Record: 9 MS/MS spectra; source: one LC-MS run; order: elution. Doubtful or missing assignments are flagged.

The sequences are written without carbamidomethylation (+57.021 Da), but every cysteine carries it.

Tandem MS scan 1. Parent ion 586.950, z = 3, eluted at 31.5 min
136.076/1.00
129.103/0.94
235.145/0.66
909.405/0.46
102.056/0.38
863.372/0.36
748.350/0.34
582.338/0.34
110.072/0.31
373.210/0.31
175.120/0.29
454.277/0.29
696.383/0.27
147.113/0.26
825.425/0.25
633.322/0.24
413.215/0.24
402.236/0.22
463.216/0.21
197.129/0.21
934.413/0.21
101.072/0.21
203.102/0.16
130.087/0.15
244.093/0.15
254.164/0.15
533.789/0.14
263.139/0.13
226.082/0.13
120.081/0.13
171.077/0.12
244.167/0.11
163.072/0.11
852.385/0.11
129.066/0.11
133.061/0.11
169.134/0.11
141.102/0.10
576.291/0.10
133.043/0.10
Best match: RPSIQNEADN(deam)GLSNDK, probability 0.99
Modifications: deamidation on N10; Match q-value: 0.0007
Matched peaks: 101.072 [immonium Q]; 102.056 [immonium E]; 129.103 [y1-H2O]; 130.087 [y1-NH3]; 147.113 [y1]; 254.164 [b2]; 413.215 [b7²⁺]; 454.277 [b4]; 463.216 [y4]; 582.338 [b5]; 633.322 [y6]; 696.383 [b6]; 748.350 [y7]; 825.425 [b7]; 863.372 [y8]; 934.413 [y9]

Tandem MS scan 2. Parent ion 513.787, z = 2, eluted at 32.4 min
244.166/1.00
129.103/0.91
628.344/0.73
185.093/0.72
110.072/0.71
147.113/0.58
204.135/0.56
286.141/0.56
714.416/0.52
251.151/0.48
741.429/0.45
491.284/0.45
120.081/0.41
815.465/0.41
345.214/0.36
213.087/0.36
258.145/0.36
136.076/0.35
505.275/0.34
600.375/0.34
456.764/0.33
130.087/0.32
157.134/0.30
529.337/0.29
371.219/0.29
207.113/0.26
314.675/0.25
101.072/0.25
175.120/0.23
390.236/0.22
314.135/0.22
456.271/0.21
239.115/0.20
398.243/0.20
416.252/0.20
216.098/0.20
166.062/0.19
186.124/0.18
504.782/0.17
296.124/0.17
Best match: N(deam)GIIHTSVGK, probability 0.98
Modifications: deamidation on N1; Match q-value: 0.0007
Matched peaks: 110.072 [immonium H]; 129.103 [y1-H2O]; 130.087 [y1-NH3]; 147.113 [y1]; 186.124 [y2-H2O]; 204.135 [y2]; 239.115 [internal-HT]; 251.151 [internal-IH]; 258.145 [a3]; 286.141 [b3]; 314.675 [y6²⁺]; 371.219 [y7²⁺]; 390.236 [y4]; 456.271 [y9²⁺]; 491.284 [y5]; 504.782 [precursor-H2O²⁺]; 505.275 [precursor-NH3²⁺]; 628.344 [y6]; 741.429 [y7]

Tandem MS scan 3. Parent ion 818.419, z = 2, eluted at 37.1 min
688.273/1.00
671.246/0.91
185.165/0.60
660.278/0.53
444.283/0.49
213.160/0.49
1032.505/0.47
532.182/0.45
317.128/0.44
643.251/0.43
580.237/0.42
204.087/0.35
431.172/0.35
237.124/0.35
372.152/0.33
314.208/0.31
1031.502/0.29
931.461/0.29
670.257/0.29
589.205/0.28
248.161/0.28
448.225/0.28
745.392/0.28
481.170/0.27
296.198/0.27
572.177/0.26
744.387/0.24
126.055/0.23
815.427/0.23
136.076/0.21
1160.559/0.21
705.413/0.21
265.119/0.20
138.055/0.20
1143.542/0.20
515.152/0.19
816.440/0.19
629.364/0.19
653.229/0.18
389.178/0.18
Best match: LVTYQTDAN(deam)GQPVTK, probability 0.99
Modifications: deamidation on N9; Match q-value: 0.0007
Matched peaks: 136.076 [immonium Y]; 185.165 [a2]; 213.160 [b2]; 248.161 [y2]; 296.198 [b3-H2O]; 314.208 [b3]; 372.152 [internal-AN(deam)GQ]; 444.283 [y4]; 629.364 [y6]; 744.387 [y7]; 815.427 [y8]; 1031.502 [y10]

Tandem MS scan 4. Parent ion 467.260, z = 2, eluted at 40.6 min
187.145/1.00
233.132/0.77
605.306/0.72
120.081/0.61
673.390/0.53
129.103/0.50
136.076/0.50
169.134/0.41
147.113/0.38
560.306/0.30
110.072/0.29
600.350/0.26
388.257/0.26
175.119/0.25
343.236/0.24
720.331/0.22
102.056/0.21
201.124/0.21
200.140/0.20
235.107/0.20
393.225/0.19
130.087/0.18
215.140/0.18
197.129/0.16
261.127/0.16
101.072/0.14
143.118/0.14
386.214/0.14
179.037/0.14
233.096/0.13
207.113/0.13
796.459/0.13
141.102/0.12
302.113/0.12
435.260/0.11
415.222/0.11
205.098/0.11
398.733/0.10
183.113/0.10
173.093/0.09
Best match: M(ox)ILGDAGLK, probability 0.99
Modifications: oxidation on M1; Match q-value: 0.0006
Matched peaks: 129.103 [y1-H2O]; 130.087 [y1-NH3]; 147.113 [y1]; 197.129 [b2-CH4SO]; 233.132 [a2]; 261.127 [b2]; 388.257 [y4]; 435.260 [precursor-CH4SO²⁺]; 560.306 [y6]; 673.390 [y7]

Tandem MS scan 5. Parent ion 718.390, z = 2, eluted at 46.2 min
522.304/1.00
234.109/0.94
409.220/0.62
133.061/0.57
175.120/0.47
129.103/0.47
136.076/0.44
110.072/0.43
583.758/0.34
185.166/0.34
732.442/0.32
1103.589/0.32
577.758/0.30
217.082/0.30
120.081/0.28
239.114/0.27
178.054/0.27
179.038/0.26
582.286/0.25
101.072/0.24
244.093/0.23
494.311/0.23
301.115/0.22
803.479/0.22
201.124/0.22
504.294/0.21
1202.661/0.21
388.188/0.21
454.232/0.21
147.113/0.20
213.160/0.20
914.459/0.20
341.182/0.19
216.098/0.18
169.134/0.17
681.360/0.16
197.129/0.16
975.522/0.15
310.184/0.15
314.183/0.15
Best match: HTAVIPIAGDQVTN, probability 0.90
Modifications: none; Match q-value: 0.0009
Matched peaks: 101.072 [immonium Q]; 110.072 [immonium H]; 133.061 [y1]; 185.166 [internal-VI-CO]; 201.124 [internal-VT]; 213.160 [internal-VI]; 216.098 [y2-H2O]; 217.082 [y2-NH3]; 234.109 [y2]; 239.114 [b2]; 244.093 [internal-DQ]; 301.115 [internal-GDQ]; 409.220 [b4]; 454.232 [internal-PIAGD]; 494.311 [a5]; 504.294 [b5-H2O]; 522.304 [b5]; 582.286 [internal-PIAGDQ]; 732.442 [b7]; 803.479 [b8]; 914.459 [y9]; 975.522 [b10]; 1103.589 [b11]; 1202.661 [b12]

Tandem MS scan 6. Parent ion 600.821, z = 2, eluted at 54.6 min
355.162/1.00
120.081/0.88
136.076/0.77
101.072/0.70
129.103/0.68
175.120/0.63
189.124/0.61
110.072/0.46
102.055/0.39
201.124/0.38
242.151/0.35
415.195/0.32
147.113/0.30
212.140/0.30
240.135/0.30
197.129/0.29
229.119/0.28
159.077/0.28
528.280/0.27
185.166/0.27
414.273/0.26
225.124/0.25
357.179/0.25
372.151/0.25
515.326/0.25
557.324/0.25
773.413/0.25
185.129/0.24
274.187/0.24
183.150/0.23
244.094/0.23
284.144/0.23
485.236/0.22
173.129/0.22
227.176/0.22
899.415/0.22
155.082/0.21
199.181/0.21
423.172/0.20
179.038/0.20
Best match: SAQQLNEQLLG, probability 0.85
Modifications: none; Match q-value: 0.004
Matched peaks: 101.072 [immonium Q]; 102.055 [immonium E]; 159.077 [b2]; 189.124 [y2]; 415.195 [b4]; 528.280 [b5]

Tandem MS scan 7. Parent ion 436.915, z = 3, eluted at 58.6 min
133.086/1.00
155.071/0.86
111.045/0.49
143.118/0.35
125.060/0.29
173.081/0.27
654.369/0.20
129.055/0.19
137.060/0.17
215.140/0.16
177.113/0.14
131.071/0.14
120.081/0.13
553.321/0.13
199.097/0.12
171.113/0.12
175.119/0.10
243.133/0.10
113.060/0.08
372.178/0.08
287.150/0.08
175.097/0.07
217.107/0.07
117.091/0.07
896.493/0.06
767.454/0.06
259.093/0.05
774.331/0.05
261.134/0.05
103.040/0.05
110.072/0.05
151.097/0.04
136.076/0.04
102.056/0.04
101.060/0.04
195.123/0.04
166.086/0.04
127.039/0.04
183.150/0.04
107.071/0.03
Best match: AVLEEITGALHR, probability 0.90
Modifications: none; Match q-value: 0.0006
Matched peaks: 102.056 [immonium E]; 110.072 [immonium H]; 143.118 [a2]; 171.113 [b2]; 175.119 [y1]; 553.321 [y5]; 654.369 [y6]; 767.454 [y7]; 896.493 [y8]

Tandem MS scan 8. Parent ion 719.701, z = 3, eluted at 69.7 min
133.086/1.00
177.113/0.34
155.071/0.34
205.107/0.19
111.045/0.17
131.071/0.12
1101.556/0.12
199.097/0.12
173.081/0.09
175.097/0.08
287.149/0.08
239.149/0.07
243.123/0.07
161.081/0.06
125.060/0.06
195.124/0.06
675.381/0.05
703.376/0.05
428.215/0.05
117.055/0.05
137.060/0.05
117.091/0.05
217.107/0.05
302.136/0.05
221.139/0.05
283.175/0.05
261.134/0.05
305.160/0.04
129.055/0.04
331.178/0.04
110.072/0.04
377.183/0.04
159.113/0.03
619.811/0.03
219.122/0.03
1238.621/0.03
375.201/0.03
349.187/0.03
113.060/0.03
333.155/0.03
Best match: VSDLYDLIHPNAS(fo)DTLTVR, probability 0.15; or VSDLYDLIHPNASDTLT(fo)VR, probability 0.10; or VSDLYDLIHPNASDT(fo)LTVR, probability 0.10
Matched peaks for the first candidate: 110.072 [immonium H]; 159.113 [a2]; 302.136 [b3]; 619.811 [y11²⁺]; 1101.556 [y10]; 1238.621 [y11]

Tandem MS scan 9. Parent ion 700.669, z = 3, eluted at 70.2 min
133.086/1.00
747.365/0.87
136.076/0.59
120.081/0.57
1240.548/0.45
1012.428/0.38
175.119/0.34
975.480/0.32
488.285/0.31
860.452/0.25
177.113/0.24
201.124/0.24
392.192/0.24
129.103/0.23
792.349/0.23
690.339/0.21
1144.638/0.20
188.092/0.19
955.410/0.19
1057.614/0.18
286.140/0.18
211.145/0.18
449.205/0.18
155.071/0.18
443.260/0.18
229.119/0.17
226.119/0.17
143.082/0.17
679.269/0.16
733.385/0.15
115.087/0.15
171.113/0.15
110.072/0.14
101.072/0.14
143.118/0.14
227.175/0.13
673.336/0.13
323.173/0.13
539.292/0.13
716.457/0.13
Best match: unassigned

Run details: Protease used: trypsin. MS/MS on Q Exactive, fragmentation by HCD.